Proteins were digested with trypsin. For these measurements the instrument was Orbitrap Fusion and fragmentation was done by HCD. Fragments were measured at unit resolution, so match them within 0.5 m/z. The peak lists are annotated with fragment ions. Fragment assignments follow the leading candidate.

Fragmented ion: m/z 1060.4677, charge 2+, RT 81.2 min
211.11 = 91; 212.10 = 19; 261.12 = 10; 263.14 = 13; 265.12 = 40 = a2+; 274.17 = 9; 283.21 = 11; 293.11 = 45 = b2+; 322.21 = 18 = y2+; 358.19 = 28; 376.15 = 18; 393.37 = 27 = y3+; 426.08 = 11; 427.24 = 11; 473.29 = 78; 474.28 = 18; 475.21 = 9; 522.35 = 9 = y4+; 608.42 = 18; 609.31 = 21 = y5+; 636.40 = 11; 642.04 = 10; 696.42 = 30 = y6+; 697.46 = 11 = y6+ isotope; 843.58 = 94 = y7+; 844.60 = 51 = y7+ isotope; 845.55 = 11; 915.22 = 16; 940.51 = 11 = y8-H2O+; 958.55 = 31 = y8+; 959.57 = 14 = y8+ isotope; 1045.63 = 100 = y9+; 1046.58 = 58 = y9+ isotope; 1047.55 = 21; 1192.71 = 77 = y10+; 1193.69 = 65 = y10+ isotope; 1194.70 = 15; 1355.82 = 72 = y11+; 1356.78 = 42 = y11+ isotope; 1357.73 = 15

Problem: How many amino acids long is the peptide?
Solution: 17 residues long.

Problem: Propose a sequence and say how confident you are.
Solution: YEPLFDYFSDFSSEAFR - 99%

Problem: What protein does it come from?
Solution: Isoleucine--tRNA ligase, cytoplasmic (At4g10320, F4JLM5), residues 320 to 336; the same sequence is also encoded elsewhere (other genes: 4).

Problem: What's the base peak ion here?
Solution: Peak m/z 1045.63 -> y9+: the last 9 residues (SDFSSEAFR), charge 1+.

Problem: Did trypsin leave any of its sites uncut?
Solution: The peptide contains none.